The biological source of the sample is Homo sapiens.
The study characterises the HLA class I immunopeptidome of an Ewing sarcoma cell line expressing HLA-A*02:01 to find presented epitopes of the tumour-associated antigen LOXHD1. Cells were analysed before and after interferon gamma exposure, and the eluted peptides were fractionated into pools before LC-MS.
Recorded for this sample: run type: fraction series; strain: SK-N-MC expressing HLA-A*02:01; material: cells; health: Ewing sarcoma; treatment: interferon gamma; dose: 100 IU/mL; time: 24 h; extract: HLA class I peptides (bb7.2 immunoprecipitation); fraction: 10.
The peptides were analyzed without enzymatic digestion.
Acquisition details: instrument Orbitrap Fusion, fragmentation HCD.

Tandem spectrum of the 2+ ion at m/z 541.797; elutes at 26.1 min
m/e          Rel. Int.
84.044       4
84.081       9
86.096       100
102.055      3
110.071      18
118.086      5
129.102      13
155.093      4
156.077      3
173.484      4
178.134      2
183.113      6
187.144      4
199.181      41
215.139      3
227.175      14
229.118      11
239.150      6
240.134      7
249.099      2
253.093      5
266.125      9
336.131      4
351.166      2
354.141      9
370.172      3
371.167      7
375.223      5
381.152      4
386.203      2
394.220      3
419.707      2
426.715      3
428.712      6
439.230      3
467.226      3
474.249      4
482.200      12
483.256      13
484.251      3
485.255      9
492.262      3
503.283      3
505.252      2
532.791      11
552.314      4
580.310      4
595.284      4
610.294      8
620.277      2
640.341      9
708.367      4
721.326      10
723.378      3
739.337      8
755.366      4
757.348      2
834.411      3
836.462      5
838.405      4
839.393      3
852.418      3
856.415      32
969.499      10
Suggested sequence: ILTDHQKEV
P(correct): 0.99
Mods: none
Bond coverage: 8 of 8
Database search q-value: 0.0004
Species: Homo sapiens
Observed mass: 1081.579 Da
Order taken from the database: none
Peaks accounted for:
imm. E-H2O 84.044
imm. K-NH3 84.081
imm. L/I 86.096
imm. E 102.055
imm. H 110.071
y1+ 118.086
int LT-CO 187.144
a2+ 199.181
int LT 215.139
b2+ 227.175
y2-H2O+ 229.118
int DH 253.093
int HQ 266.125
int TDH-H2O 336.131
int TDH 354.141
y3+ 375.223
int DHQ 381.152
int QKE 386.203
int HQK 394.220
y7-H2O++ 419.707
y7++ 428.712
int LTDH 467.226
b8-H2O++ 474.249
int TDHQ 482.200
b8++ 483.256
y8++ 485.255
y4+ 503.283
prec-H2O++ 532.791
a5+ 552.314
b5+ 580.310
y5+ 640.341
b6+ 708.367
y6+ 755.366
b7+ 836.462
y7-H2O+ 838.405
y7-NH3+ 839.393
y7+ 856.415
y8+ 969.499